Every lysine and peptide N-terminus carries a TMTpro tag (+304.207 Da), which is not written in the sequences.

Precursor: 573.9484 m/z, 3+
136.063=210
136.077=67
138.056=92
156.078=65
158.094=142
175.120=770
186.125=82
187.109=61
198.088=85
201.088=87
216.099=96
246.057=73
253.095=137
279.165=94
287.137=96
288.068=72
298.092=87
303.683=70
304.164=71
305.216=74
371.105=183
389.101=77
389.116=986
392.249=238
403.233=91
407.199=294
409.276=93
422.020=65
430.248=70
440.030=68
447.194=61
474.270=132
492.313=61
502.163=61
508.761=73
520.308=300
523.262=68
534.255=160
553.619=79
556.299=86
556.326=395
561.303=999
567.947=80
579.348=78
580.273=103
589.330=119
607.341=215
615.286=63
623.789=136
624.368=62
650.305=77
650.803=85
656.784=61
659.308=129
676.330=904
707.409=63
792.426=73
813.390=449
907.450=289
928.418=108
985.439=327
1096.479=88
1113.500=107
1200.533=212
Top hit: SQSQGDHDSAVER (0.99)
Precursor mass error: +5.2 ppm; Explained intensity: 65%; Precursor neutral mass: 1718.823 Da; Residues the ladder does not order: none
Interpreted peaks: {"y1-17": 158.094, "y1": 175.120, "int. QS-18": 198.088, "int. QS": 216.099, "int. DH": 253.095, "y2-17": 287.137, "y2": 304.164, "intact tag": 305.216, "b1": 392.249, "y3": 403.233, "y7(2+)": 407.199, "y4": 474.270, "a2": 492.313, "b2": 520.308, "y5": 561.303, "precursor-18(3+)": 567.947, "a3": 579.348, "b8(2+)": 580.273, "b3-18": 589.330, "b3": 607.341, "b9(2+)": 623.789, "b10-18(2+)": 650.305, "b10-18(2+)+i": 650.803, "b10(2+)": 659.308, "y6": 676.330, "b5": 792.426, "y7": 813.390, "b6": 907.450, "y8": 928.418, "y9": 985.439, "y10-17": 1096.479, "y10": 1113.500, "y11": 1200.533}

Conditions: This one is from Mus musculus. Experimental condition: run type: fraction series; material: hippocampus; fraction: 13. Digested with trypsin. Run on Orbitrap Exploris 480, fragmented with HCD.